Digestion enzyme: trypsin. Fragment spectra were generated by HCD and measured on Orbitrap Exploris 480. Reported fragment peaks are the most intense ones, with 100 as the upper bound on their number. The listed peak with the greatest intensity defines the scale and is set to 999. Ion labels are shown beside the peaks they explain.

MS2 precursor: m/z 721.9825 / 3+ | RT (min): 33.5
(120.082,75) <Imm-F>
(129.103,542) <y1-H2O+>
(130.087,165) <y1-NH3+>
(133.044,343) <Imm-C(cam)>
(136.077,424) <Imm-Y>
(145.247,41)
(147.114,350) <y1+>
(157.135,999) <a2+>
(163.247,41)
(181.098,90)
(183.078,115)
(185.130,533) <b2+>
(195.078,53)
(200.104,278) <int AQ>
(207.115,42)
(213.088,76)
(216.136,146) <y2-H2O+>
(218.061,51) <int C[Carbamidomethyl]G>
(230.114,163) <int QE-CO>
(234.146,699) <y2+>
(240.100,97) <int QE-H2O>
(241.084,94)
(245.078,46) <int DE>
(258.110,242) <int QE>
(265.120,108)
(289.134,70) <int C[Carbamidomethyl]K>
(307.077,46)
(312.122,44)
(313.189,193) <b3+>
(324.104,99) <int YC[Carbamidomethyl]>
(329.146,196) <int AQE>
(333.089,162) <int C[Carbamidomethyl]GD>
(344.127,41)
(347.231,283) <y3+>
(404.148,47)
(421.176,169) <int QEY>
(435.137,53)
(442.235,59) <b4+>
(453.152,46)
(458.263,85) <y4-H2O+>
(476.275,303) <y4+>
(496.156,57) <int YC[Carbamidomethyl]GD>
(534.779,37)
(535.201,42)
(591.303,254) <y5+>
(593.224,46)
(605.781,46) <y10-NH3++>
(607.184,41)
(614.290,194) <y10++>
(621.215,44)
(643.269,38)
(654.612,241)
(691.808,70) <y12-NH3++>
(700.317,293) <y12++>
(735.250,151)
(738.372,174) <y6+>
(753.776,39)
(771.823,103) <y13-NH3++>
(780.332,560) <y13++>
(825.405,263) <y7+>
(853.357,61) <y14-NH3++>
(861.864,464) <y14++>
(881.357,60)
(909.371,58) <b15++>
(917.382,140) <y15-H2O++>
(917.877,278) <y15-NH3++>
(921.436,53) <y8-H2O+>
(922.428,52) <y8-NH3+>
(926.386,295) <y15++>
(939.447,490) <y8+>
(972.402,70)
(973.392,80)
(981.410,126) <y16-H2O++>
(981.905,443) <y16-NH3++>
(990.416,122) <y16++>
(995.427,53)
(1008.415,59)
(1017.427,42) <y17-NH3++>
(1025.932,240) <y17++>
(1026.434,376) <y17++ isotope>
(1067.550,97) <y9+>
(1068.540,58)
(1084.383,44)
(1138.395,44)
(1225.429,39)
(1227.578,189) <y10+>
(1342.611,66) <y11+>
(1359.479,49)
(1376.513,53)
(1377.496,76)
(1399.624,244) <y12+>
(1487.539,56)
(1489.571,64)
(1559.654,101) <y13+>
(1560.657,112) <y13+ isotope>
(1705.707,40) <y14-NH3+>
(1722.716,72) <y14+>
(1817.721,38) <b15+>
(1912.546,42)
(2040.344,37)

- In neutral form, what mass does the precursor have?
  Neutral mass: 2162.926 Da; formula: (m/z − 1.00728) × 3.

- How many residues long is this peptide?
  Peptide length = 18 residues.

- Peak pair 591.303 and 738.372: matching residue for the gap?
  A difference of 147.069 is observed; it matches phenylalanine (F), residue mass 147.068.

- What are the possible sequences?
  LAQEYC[Carbamidomethyl]GDC[Carbamidomethyl]KNSFDELSK (confident, 99%)

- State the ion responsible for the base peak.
  Identity of m/z 157.135: a2+ - the first 2 residues (LA), charge 1+, minus CO.

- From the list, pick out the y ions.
  y1, y2, y3, y4, y5, y6, y7, y8, y9, y10, y11, y12, y13, y14, y15, y16 and y17.

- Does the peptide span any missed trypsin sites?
  missed=1; after K10.

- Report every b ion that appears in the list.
  b2, b3, b4 and b15.